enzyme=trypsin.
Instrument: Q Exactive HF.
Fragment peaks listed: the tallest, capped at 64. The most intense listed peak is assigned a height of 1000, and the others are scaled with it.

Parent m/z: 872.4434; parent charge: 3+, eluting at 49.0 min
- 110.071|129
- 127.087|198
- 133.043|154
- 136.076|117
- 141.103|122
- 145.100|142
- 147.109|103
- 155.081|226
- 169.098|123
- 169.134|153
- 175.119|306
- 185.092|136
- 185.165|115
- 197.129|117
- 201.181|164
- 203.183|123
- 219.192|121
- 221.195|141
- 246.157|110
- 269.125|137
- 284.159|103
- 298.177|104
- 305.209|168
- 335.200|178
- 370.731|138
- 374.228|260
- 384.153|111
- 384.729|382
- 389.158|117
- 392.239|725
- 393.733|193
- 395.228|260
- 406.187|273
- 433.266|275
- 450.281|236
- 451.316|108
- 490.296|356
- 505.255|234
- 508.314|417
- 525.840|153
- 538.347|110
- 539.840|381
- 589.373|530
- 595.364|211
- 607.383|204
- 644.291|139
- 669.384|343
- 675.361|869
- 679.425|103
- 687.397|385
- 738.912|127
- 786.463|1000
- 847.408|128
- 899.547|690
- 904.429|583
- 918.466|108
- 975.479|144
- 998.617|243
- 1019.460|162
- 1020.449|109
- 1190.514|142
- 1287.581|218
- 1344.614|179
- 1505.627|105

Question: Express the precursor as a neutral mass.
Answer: 2614.308 Da, the result of (m/z minus 1.00728) times 3.

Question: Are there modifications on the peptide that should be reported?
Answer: Affirmative: an iTRAQ 8-plex tag on the N-terminus, carbamidomethylation on C9, deamidation on N14 and carbamidomethylation on C21.

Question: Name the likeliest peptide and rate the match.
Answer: (itraq8)-SPPTVLVIC(cam)GPGNN(deam)GGDGLVC(cam)AR (very high, 99%)

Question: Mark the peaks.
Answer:
- 127.087: int. GP-CO
- 133.043: immonium C(cam)
- 155.081: int. GP
- 175.119: y1
- 246.157: y2
- 269.125: int. PGN
- 298.177: int. PTV
- 384.153: int. PGNN(deam)
- 389.158: y3-NH3
- 392.239: b1
- 395.228: int. PPTV
- 406.187: y3
- 505.255: y4
- 508.314: int. PPTVL
- 607.383: int. PPTVLV
- 644.291: y13++
- 669.384: b4-H2O
- 675.361: y6
- 687.397: b4
- 786.463: b5
- 847.408: y8
- 899.547: b6
- 904.429: y9
- 998.617: b7
- 1019.460: y10
- 1190.514: y12
- 1287.581: y13

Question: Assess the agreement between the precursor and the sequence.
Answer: Calc. m/z 872.4456, error -2.5 ppm.

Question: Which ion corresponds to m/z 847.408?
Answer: The ion at m/z 847.408 is y8, corresponding to the last 8 residues (GDGLVCAR), charge 1+.

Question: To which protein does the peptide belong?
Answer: NAD(P)H-hydrate epimerase (APOA1BP, A0A8C2NGR2), residues 122 to 144 (other genes whose proteins hold it: 2).